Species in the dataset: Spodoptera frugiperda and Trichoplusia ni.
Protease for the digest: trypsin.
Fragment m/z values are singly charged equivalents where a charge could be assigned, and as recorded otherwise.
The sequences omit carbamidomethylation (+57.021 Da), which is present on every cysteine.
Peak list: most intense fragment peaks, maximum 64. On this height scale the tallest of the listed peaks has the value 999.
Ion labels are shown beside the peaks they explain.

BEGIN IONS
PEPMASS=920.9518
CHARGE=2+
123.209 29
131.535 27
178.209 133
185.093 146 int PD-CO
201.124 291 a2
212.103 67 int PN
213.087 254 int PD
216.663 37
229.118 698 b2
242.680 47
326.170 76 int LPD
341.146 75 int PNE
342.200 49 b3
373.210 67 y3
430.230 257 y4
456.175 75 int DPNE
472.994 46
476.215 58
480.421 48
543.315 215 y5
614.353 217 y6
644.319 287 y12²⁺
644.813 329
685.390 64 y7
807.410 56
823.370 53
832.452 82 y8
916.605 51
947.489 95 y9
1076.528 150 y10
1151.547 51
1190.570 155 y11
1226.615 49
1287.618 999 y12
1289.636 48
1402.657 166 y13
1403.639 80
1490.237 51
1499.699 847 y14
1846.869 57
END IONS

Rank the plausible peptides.
* VELPDPNEDFAALGPEK [99%]

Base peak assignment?
The signal at m/z 1287.618 is annotated y12: the last 12 residues (PNEDFAALGPEK), charge 1+.

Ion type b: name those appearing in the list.
b2 and b3.